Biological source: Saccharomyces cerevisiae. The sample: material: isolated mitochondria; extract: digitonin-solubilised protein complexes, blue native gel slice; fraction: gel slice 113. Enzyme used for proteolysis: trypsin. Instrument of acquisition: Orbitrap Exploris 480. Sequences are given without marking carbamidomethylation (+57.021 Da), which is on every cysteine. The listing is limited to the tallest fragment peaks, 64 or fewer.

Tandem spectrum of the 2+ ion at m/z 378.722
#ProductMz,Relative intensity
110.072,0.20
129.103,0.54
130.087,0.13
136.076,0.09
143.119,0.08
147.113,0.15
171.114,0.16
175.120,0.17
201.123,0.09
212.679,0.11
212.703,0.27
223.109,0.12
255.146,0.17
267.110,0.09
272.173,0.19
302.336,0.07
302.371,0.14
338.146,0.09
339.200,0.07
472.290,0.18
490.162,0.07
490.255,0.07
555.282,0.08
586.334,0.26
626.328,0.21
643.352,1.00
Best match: IGNSIPR
Confidence in the match: very strong, 99%
Modifications: none
Monoisotopic mass: 755.4290 Da
Backbone bonds with an ion: 5 of 6
Precursor neutral mass: 755.429 Da
Stretches of unproven order: S4-I5
Fragment ions: 175.120 (y1) | 272.173 (y2) | 472.290 (y4) | 586.334 (y5) | 643.352 (y6) | 171.114 (b2) | 255.146 (y2-NH3) | 626.328 (y6-NH3) | 143.119 (a2) | 201.123 (internal SI)